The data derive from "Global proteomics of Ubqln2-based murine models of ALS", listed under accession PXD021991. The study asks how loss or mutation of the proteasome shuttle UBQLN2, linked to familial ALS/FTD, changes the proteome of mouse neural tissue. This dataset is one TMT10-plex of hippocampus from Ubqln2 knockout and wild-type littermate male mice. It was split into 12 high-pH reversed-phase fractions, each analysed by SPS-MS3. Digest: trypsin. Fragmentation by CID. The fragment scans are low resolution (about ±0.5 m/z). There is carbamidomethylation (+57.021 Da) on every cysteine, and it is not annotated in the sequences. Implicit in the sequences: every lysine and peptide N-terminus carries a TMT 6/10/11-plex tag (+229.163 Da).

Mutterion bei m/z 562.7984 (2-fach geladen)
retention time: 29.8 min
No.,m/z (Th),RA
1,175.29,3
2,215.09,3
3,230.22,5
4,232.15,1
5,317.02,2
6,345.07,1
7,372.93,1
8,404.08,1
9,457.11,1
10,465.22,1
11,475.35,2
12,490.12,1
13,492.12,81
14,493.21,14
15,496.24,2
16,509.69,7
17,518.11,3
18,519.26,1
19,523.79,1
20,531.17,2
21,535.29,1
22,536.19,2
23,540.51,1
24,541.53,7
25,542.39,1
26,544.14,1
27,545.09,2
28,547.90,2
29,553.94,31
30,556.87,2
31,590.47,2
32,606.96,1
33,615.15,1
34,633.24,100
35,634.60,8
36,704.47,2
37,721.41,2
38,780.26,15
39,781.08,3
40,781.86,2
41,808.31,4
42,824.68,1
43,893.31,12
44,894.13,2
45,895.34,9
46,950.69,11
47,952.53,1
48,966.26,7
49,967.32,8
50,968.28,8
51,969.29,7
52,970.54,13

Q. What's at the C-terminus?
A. Arginine, written R.

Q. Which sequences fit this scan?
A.
1) SSNDFIGR | 99%

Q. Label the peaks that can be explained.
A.
215.09,y2-NH3
317.02,b1
475.35,y4-NH3
492.12,y4
493.21,y4 isotope
518.11,b3
519.26,b3 isotope
553.94,p-H2O^2
633.24,b4
780.26,b5
781.08,b5 isotope
808.31,y7
893.31,b6
894.13,b6 isotope

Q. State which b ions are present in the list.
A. b1, b3, b4, b5 and b6.

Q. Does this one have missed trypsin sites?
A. No site was missed.